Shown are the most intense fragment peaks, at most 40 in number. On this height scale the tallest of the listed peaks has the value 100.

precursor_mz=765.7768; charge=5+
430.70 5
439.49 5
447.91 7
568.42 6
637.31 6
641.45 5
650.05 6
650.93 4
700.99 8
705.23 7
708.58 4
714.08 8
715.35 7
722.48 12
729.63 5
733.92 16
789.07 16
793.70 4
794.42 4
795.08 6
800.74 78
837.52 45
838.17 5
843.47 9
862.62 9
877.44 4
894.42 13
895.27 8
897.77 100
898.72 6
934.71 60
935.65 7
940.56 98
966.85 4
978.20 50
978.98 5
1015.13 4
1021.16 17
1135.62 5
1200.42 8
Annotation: y6 = 715.35 | y14++ = 789.07 | y15++ +F = 862.62 | y17++ +GV = 940.56 | y22++ = 1200.42 | y22+++ = 800.74 | y23+++ +Q = 843.47 | y24+++ +Y = 897.77 | y26+++ +LQ = 978.20 | y27+++ +E = 1021.16 | b6 = 637.31 | b8 +QE = 894.42 | b8++ = 447.91 | b10 +LQ = 1135.62 | b10++ = 568.42 | b11++ +Y = 650.05 | b12++ +Q = 714.08 | b8-NH3 = 877.44 | b8 iso1 = 895.27
Suggested sequence: LHTNGNQELQYQPGDHLGVFPGNHEDLVNALIER
Probability correct: 90%
Runners-up: -
Modified residues: none
Molecular formula: C167H254N50O54
Calculated mass: 3823.8666 Da
Precursor error: -5.0 ppm
Intensity explained: 67%
Backbone bonds with an ion: 10 of 33
Stretches of unproven order: L1-N6, L9-Q10, P13-L17, G18-V19, P21-V28, N29-R34

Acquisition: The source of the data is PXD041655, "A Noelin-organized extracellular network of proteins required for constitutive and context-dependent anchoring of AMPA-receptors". Species in the dataset: Mus musculus and Rattus norvegicus. Sample details: method: Orbitrap Elite, nanoLC-MS/MS, CID top-10, positive; genotype: wild type; treatment: affinity purification with anti-GluA1-4 antibody mix. The protease used was trypsin. Peptides were fragmented with CID. Low-resolution MS/MS; allow 0.5 m/z on fragment masses.